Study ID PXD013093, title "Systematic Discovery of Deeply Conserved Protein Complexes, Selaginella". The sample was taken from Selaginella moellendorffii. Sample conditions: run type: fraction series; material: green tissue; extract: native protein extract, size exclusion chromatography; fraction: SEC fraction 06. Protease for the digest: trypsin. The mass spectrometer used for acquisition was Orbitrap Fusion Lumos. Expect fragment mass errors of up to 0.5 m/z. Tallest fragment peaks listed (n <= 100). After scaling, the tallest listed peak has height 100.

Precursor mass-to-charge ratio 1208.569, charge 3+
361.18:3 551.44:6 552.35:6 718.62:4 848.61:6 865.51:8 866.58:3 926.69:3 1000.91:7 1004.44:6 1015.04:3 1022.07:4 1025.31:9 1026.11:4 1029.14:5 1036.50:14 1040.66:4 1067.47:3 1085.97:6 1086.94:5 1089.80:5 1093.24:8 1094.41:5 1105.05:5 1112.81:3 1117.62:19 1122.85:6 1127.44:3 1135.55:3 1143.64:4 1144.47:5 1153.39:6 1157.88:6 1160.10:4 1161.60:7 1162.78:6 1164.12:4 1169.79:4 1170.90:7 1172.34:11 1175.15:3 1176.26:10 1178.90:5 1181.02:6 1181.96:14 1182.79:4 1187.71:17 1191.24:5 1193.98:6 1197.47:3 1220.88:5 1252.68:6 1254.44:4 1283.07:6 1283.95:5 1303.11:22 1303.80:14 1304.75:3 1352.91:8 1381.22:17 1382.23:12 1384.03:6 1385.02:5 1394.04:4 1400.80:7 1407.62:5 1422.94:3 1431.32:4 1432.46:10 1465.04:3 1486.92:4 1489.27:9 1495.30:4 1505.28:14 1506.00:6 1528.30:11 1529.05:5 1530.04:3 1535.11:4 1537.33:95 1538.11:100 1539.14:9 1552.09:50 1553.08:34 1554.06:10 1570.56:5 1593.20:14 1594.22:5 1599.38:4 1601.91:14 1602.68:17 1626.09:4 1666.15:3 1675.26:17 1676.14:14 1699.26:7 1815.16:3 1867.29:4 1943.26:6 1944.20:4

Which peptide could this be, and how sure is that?
FQM(+15.99)EPNTGVTFADVAGVDEAKQDFM(+15.99)EVVEFLK - confident

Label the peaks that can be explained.
552.35,b4
1025.31,y28(3+)
1036.50,y18(2+)
1176.26,b22(2+)
1303.11,y23(2+)
1400.80,y11
1431.32,y26(2+)
1495.30,b27(2+)
1675.26,y30(2+)

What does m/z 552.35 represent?
Peak m/z 552.35 -> b4: the first 4 residues (FQME), charge 1+.

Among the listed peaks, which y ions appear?
y11, y18, y23, y26, y28 and y30.